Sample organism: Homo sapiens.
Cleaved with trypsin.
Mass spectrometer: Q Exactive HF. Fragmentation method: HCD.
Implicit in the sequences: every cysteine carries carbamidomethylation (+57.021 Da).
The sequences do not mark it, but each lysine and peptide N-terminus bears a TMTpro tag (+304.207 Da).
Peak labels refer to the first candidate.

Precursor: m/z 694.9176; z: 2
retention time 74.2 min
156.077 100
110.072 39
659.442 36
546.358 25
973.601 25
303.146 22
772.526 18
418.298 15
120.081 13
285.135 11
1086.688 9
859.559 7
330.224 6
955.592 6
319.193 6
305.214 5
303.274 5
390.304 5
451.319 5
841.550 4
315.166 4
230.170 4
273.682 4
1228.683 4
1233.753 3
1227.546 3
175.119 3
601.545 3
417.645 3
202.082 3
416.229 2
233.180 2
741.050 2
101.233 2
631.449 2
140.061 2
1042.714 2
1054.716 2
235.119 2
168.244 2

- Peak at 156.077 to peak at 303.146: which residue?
  Spacing 147.069 -> phenylalanine (F), residue mass 147.068.

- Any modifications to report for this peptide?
  Nope.

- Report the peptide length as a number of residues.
  Length: 9 residues.

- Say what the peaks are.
  156.08 [y1], 303.15 [y2], 416.23 [y3], 418.30 [b1], 546.36 [b2], 659.44 [b3], 772.53 [b4], 859.56 [b5], 973.60 [b6], 1086.69 [b7], 1233.75 [b8], 285.14 [y2-H2O], 841.55 [b5-H2O], 955.59 [b6-H2O], 390.30 [a1], 631.45 [a3], 202.08 [internal-SN], 315.17 [internal-LSN], 110.07 [Imm-H], 120.08 [Imm-F], 305.21 [intact tag]

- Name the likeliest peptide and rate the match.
  LQLLSNLFH
Confidence in the match: confident

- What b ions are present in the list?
  b1, b2, b3, b4, b5, b6, b7 and b8.